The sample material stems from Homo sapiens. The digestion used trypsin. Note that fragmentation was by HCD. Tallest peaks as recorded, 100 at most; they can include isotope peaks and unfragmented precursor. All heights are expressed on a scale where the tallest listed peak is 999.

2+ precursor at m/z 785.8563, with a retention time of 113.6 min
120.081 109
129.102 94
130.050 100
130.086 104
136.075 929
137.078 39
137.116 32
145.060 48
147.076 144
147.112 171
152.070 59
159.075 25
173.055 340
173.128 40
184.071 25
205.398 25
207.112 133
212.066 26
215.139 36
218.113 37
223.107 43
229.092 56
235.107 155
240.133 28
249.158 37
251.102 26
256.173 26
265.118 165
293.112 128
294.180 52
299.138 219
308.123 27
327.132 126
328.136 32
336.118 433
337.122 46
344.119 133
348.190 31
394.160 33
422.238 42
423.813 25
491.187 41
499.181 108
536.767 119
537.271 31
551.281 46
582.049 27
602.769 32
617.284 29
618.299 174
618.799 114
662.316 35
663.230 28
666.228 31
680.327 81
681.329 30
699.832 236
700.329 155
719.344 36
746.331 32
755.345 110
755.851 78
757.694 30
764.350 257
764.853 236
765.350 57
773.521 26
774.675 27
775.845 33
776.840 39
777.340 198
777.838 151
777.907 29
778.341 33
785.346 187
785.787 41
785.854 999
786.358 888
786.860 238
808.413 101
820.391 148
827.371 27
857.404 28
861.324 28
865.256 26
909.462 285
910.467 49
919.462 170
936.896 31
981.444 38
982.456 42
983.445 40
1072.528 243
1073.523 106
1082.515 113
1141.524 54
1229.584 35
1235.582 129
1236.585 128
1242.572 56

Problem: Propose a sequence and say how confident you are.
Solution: [Carbamyl]-EYYYTKEEQFK (confident, 99%)

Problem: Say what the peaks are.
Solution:
785.85,precursor 2+
136.08,imm. Y
786.36,precursor 2+ M+1
336.12,b2
173.06,b1
909.46,y7
1072.53,y8
786.86,precursor 2+ M+2
699.83,y10 2+
299.14,int(YY-CO)
777.34,precursor-NH3 2+
618.30,y9 2+
147.11,y1
265.12,int(YT)
700.33,y10 2+ M+1
777.84,precursor-NH3 2+ M+1
1235.58,y9
1236.59,y9 M+1
327.13,int(YY)
536.77,y8 2+
618.80,y9 2+ M+1
120.08,imm. F
499.18,b3
1073.52,y8 M+1
130.09,y1-NH3
808.41,y6
129.10,y1-H2O
680.33,y5
294.18,y2
910.47,y7 M+1
145.06,a1
337.12,b2 M+1
551.28,y4
422.24,y3
137.08,imm. Y M+1
662.32,y5-H2O
778.34,precursor-NH3 2+ M+2
328.14,int(YY) M+1
537.27,y8 2+ M+1
681.33,y5 M+1
308.12,a2

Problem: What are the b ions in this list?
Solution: b1, b2 and b3.

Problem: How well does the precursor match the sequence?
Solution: The theoretical value, m/z 785.8566, yields a relative error of -0.4 ppm.